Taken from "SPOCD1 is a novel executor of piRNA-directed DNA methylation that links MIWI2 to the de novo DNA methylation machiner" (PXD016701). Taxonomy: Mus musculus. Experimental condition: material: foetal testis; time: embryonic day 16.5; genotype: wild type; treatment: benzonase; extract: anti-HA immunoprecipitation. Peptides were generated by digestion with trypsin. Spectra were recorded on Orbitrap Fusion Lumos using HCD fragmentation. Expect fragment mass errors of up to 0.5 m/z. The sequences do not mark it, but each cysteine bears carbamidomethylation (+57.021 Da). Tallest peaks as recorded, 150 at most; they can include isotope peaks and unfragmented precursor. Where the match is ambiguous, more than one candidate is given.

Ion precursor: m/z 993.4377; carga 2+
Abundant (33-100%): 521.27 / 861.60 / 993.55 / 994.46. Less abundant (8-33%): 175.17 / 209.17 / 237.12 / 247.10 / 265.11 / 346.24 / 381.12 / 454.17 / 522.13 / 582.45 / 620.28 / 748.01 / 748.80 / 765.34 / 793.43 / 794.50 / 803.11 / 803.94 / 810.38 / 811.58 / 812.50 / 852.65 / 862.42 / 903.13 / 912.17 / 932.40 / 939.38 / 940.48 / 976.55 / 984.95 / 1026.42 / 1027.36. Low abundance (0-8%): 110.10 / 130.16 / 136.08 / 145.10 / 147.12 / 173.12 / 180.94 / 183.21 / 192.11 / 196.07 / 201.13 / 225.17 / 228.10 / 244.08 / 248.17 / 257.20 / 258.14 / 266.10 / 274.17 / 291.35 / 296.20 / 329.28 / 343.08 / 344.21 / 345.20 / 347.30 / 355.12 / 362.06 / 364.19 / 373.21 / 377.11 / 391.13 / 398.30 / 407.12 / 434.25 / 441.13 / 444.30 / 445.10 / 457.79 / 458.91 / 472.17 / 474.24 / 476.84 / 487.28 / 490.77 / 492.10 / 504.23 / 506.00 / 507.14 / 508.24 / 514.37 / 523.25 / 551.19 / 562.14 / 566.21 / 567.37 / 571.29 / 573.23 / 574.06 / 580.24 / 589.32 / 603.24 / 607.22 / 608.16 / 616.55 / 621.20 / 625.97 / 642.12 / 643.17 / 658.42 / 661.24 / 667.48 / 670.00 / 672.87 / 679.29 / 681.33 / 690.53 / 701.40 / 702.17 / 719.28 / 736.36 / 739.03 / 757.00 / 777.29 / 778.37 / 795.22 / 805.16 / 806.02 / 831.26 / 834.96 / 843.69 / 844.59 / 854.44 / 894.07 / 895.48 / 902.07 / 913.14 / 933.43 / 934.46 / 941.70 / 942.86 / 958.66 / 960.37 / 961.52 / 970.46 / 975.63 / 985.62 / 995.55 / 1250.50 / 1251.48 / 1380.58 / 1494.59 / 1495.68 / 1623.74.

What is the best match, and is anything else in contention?
YTVQDESHSEW(kyn)VSCVR (prob. 90%)

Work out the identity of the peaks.
110.10	Imm-H
175.17	y1
237.12	a2
247.10	b2-H2O
257.20	y2-NH3
265.11	b2
274.17	y2
346.24	b3-H2O
364.19	b3
434.25	y3
474.24	b4-H2O
492.10	b4
504.23	y4-NH3
521.27	y4
522.13	y4 M+1
582.45	y9^2
589.32	b5-H2O
603.24	y5-NH3
607.22	b5
608.16	b5 M+1
620.28	y5
621.20	y5 M+1
625.97	y10^2
690.53	y11^2
719.28	b6-NH3
736.36	b6
748.01	y12^2
810.38	y6
861.60	y14^2
912.17	y15^2
932.40	a8
939.38	y7
940.48	y7 M+1
960.37	b8
1026.42	y8
1027.36	y8 M+1
1250.50	y10
1251.48	y10 M+1
1494.59	y12
1495.68	y12 M+1

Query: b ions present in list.
b2, b3, b4, b5, b6 and b8.

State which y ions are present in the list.
y1, y2, y3, y4, y5, y6, y7, y8, y9, y10, y11, y12, y14 and y15.

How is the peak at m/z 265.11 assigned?
The ion observed at m/z 265.11 is b2. It represents the first 2 residues (YT), charge 1+.

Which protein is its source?
Small ribosomal subunit protein RACK1 (Rack1, P68040), residues 140 to 155.